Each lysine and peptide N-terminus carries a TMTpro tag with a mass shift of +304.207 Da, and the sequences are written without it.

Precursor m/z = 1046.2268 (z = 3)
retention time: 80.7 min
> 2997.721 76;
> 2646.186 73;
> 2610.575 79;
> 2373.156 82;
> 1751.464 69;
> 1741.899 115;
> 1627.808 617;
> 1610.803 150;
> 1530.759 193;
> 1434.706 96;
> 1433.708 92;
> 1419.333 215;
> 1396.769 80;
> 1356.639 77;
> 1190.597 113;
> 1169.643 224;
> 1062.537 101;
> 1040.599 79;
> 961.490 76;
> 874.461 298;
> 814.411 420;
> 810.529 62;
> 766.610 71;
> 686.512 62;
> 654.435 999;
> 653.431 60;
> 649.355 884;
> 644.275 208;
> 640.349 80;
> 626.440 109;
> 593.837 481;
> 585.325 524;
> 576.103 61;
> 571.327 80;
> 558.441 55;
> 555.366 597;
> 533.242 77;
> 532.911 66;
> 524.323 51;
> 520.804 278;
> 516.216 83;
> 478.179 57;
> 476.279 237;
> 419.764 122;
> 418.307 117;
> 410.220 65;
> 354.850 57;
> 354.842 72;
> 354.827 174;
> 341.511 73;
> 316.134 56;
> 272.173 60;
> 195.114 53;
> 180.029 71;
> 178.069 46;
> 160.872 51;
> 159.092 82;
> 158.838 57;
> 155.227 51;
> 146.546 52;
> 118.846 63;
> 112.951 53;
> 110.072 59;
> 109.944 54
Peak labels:
- 272.173: y2
- 874.461: y7
- 961.490: y8
- 1062.537: y9
- 1190.597: y10
- 1433.708: y12
- 1530.759: y13
- 1627.808: y14
- 814.411: y14++
- 418.307: b1
- 555.366: b2
- 654.435: b3
- 419.764: b5++
- 1040.599: b7
- 520.804: b7++
- 1169.643: b8
- 585.325: b8++
- 649.355: b9++
- 1396.769: b10
- 1610.803: y14-NH3
- 476.279: b6-H2O++
- 640.349: b9-H2O++
- 626.440: a3
- 195.114: internal-PP
- 316.134: internal-PSM
- 516.216: internal-PSMAE
- 644.275: internal-PSMAEQ
- 110.072: imm H
- 159.092: imm W
- 1434.706: y12 isotope
Peptide: LHVPSMAEQVLPPGWQTSPAFTWPR
How sure: firm, 99%
Modifications: only the fixed ones
Formula: C140[13C]7H219N35[15N]2O37S
Calculated monoisotopic mass: 3135.6289 Da
Error: +9.5 ppm
Backbone bonds with an ion: 16 of 24
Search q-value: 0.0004
Protein match: Amine oxidase (Aoc1l3, Q6WIZ7)
Protein's organism: Mus musculus
Precursor neutral mass: 3135.659 Da
Order not shown by the fragments: P4-S5, M6-A7, G14-W15, P19-W23, P24-R25

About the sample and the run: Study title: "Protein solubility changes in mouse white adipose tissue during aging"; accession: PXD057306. The sample analysed here came from Mus musculus. Recorded for this sample: run type: fraction series; material: white adipose tissue; fraction: basic pH reverse phase fraction 12. Protease used: trypsin. Data were collected with HCD fragmentation on Q Exactive HF.